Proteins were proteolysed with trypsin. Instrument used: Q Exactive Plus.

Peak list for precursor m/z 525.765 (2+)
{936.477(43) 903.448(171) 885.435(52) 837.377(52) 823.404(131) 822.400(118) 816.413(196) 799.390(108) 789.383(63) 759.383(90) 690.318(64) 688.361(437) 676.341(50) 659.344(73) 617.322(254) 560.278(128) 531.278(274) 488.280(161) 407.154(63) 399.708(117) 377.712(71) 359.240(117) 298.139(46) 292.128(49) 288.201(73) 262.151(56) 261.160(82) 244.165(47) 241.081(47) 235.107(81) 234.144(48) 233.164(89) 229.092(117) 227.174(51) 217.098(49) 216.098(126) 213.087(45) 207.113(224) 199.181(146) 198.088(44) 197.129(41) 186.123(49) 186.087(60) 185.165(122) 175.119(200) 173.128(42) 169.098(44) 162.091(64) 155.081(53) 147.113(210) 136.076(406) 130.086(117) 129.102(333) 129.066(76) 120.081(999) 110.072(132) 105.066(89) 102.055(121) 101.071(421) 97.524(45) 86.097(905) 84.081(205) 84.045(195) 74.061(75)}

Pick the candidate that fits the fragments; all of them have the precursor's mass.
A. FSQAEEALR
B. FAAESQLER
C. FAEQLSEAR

FSQAEEALR, option A.

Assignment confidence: 0.99
What each peak is:
imm. E-H2O	84.045
imm. L/I	86.097
imm. Q	101.071
imm. E	102.055
imm. F	120.081
y1	175.119
int(SQ-H2O)	198.088
a2	207.113
int(SQ)	216.098
b2-H2O	217.098
b2	235.107
y2	288.201
y3	359.240
y7-H2O^2+	399.708
y4	488.280
y5	617.322
y6	688.361
y7-NH3	799.390
y7	816.413
y8-H2O	885.435
y8	903.448